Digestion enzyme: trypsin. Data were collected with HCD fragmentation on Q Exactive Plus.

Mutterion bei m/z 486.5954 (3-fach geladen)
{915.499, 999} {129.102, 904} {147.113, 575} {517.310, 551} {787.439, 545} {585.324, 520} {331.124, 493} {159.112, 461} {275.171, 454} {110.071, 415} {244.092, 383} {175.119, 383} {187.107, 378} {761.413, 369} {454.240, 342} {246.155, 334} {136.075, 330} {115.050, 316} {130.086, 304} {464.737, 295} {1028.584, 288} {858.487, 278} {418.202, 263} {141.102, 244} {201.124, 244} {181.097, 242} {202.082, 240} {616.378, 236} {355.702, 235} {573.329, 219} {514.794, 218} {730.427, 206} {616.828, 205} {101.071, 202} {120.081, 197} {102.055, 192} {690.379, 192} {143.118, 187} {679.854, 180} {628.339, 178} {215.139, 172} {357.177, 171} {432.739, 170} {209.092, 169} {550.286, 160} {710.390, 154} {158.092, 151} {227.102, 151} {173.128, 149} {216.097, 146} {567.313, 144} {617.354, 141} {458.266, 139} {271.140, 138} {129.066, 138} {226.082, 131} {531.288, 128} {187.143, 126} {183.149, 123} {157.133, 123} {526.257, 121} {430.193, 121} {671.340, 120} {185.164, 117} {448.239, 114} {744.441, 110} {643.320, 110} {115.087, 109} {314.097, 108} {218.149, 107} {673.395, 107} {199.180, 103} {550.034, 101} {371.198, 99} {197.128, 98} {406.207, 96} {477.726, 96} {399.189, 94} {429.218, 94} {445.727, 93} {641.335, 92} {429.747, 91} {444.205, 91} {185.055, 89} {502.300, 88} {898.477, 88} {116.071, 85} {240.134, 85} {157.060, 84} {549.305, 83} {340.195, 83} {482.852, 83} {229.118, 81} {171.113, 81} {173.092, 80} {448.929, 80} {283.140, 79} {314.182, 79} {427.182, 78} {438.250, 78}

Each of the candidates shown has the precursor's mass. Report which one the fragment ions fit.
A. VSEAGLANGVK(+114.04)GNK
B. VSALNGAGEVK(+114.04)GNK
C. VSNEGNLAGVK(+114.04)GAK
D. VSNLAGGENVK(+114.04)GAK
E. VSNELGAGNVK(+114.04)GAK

Answer: E, VSNELGAGNVK(+114.04)GAK. Matched b and y ions: 6 for A, 4 for B, 12 for C, 8 for D and 16 for E.

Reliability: 99%
Peak annotations: 915.499 y(9)+; 129.102 y(1)-H2O+; 147.113 y(1)+; 517.310 y(4)+; 787.439 y(7)+; 331.124 internal SNE; 159.112 a(2)+; 275.171 y(3)+; 187.107 b(2)+; 130.086 y(1)-NH3+; 1028.584 y(10)+; 858.487 y(8)+; 201.124 y(2)-NH3+; 616.378 y(5)+; 514.794 y(10)++; 730.427 y(6)+; 102.055 imm E; 679.854 y(13)++; 357.177 internal NEL; 271.140 internal GNV; 430.193 b(4)+; 671.340 b(7)+; 218.149 y(2)+; 429.747 y(8)++; 444.205 internal SNEL; 898.477 y(9)-NH3+; 283.140 b(3)-H2O+